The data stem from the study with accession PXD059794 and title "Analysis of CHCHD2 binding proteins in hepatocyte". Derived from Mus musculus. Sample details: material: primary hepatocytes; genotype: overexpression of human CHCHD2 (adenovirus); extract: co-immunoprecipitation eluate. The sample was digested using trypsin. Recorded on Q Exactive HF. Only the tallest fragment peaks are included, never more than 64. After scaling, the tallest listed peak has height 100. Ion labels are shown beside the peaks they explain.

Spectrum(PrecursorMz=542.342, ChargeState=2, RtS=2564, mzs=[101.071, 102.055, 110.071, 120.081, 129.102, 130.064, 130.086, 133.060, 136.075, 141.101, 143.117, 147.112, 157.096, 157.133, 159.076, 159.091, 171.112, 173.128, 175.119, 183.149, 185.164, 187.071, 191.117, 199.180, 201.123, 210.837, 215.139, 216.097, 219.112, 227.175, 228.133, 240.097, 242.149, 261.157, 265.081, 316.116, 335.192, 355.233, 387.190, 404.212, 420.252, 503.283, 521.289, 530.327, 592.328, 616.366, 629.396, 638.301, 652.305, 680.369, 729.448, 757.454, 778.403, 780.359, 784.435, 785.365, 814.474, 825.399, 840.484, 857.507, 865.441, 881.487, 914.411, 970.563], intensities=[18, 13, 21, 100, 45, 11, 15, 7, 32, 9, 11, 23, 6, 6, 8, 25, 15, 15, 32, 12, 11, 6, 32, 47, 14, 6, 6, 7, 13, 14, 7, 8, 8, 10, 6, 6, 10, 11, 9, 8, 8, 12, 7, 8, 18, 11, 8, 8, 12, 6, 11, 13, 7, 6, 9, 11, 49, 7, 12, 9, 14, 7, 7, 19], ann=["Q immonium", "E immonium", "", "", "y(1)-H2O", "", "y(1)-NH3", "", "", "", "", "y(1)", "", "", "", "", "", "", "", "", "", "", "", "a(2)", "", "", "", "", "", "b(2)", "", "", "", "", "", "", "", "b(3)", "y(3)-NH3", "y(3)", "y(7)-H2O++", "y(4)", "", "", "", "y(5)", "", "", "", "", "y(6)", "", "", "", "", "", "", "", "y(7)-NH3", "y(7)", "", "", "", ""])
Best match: IIQLLVQEK - confident
Mods: none | Elemental formula: C50H90N12O14 | Theoretical neutral mass: 1082.6699 Da | Protein match: 3 beta-hydroxysteroid dehydrogenase/Delta 5-->4-isomerase type 3 (Hsd3b3, P26150) | Location: 19-27
Looks chimeric with: LGVGGAVLLER (2+), giving b(2) 171.112, y(1) 175.119, y(4) 530.327, y(5) 629.396, y(7) 757.454, y(8) 814.474, y(10) 970.563